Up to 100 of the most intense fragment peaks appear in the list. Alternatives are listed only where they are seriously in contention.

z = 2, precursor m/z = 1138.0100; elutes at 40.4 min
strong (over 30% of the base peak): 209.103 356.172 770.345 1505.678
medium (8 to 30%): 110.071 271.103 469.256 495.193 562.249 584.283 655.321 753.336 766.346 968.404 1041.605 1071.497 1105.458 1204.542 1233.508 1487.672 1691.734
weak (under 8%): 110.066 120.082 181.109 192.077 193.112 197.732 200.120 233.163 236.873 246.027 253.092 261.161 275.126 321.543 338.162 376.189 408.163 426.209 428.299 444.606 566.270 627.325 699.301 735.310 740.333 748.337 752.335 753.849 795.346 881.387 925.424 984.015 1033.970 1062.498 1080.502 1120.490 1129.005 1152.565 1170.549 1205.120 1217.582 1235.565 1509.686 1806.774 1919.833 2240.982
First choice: AHFLDADPGFVHSDGTISHHD - 99%
Chemical formula: C100H139N29O33; Cleavages seen: 14 of 20; Protein match: Platelet-activating factor acetylhydrolase IB subunit alpha1 (PAFAH1B3, Q15102); Location: 169-189; Species: Homo sapiens; Observed mass: 2274.005 Da; Order not shown by the fragments: A1-H2, P8-F10, G15-I17, H20-D21
Interpreted peaks: [(110.071, "H immonium"), (120.082, "F immonium"), (181.109, "a2"), (209.103, "b2"), (233.163, "FL-CO internal"), (253.092, "y2-H2O"), (261.161, "FL internal"), (271.103, "y2"), (275.126, "HH internal"), (338.162, "b3-H2O"), (356.172, "b3"), (376.189, "FLD internal"), (408.163, "y3"), (469.256, "b4"), (495.193, "y4"), (566.270, "b5-H2O"), (584.283, "b5"), (627.325, "a6"), (655.321, "b6"), (748.337, "y7-H2O"), (752.335, "b7-H2O"), (753.336, "y14²⁺"), (766.346, "y7"), (770.345, "b7"), (881.387, "y8"), (925.424, "b18-H2O²⁺"), (968.404, "y9"), (1033.970, "y19²⁺"), (1062.498, "b20-H2O²⁺"), (1071.497, "b10"), (1105.458, "y10"), (1129.005, "precursor-H2O²⁺"), (1152.565, "b11-H2O"), (1170.549, "b11"), (1204.542, "y11"), (1487.672, "y14-H2O"), (1505.678, "y14"), (1509.686, "b14"), (1691.734, "y16"), (1806.774, "y17"), (1919.833, "y18")]

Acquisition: Sampled organism(s): Homo sapiens. Fragmented using HCD.